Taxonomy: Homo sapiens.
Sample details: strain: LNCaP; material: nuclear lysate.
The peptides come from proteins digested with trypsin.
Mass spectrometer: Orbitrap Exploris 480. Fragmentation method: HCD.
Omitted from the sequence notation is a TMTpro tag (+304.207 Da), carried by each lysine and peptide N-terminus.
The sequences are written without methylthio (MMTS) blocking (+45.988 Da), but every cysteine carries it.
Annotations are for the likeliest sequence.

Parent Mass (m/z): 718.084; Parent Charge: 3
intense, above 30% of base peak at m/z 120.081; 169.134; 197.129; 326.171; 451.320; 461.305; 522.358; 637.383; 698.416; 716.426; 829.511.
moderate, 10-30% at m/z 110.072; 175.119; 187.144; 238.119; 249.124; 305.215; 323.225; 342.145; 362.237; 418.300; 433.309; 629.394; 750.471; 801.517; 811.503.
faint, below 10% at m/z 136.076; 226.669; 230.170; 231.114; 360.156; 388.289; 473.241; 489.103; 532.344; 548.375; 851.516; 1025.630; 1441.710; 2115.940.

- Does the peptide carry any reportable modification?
  No, none.

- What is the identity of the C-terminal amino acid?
  Lysine, written K.

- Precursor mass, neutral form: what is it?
  Taking the proton mass 1.00728 off the m/z and then multiplying by 3 gives 2151.230 Da.

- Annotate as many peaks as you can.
  451.32 → y(1)+ +K
522.36 → y(2)+ +A
637.38 → y(3)+ +D
750.47 → y(4)+ +I
851.52 → y(5)+ +T
362.24 → b(1)+ +G
461.31 → b(2)+ +V
629.39 → b(4)+ +PA
716.43 → b(5)+ +S
829.51 → b(6)+ +L
1025.63 → b(8)+ +PV
698.42 → b(5)-H2O+
811.50 → b(6)-H2O+
433.31 → a(2)+
801.52 → a(6)+
169.13 → internal VP-CO
197.13 → internal VP
231.11 → internal FT-H2O
249.12 → internal FT
326.17 → internal PVE
473.24 → internal PVEF
120.08 → Imm-F
305.22 → whole tag

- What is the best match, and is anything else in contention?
  GVPASLPVEFTIDAK
Est. probability: 99%

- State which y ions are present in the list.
  y1, y2, y3, y4 and y5.